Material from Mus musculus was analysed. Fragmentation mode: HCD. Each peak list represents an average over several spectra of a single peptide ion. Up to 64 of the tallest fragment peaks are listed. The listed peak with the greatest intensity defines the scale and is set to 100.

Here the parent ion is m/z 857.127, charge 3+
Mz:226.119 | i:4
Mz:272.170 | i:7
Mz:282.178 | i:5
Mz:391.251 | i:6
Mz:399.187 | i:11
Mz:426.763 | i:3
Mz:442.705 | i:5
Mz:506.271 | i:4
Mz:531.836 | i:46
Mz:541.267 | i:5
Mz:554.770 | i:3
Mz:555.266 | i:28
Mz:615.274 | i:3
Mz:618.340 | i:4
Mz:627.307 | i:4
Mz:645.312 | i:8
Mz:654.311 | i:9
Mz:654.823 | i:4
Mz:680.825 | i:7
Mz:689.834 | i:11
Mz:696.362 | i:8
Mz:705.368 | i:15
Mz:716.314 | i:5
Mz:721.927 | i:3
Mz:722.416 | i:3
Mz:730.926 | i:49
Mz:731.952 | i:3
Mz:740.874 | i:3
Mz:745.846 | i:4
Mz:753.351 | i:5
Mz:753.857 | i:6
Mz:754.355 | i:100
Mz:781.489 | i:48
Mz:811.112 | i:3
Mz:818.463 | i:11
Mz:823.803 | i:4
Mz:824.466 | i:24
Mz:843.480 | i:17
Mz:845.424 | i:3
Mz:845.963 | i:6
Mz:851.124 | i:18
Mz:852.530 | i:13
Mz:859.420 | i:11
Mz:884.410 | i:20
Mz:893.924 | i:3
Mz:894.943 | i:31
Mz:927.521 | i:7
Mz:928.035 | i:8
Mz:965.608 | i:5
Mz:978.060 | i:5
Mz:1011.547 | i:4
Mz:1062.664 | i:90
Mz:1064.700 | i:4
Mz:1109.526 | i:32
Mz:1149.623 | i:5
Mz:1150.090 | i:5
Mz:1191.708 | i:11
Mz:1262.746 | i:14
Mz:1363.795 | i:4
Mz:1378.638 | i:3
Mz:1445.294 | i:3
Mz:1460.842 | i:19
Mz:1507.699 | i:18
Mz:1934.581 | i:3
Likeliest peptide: (itraq4)-RFS(ph)TPAPQPTAEPLAPTVLVPR (0.65); (itraq4)-RFST(ph)PAPQPTAEPLAPTVLVPR (0.35)
Localization is not certain.
Protein: Synaptopodin 2-like protein (Synpo2l, Q8BWB1)
Species: Mus musculus
Interpreted peaks, assuming the first: {"PQ internal": 226.119, "y2": 272.170, "PLA internal": 282.178, "y7^2+": 391.251, "PTAE internal": 399.187, "y8^2+": 426.763, "b6^2+": 442.705, "b8-98^2+": 506.271, "y10^2+": 531.836, "b8^2+": 555.266, "b3": 615.274, "b4-98": 618.340, "b10-18^2+": 645.312, "b10^2+": 654.311, "b10^2+ isotope": 654.823, "b11-18^2+": 680.825, "b11^2+": 689.834, "b12-98^2+": 705.368, "b4": 716.314, "y14-18^2+": 721.927, "y14-17^2+": 722.416, "y14^2+": 730.926, "b12-17^2+": 745.846, "b12^2+": 754.355, "y7": 781.489, "p-98^3+": 824.466, "y16^2+": 843.480, "b15-98^2+": 845.963, "p-18^3+": 851.124, "y8": 852.530, "b14^2+": 859.420, "b6": 884.410, "b15^2+": 894.943, "y18^2+": 927.521, "y18^2+ isotope": 928.035, "y9": 965.608, "y19^2+": 978.060, "b8-98": 1011.547, "y10": 1062.664, "b8": 1109.526, "y11": 1191.708, "y12": 1262.746, "y13": 1363.795, "b11": 1378.638, "y14": 1460.842, "b12": 1507.699}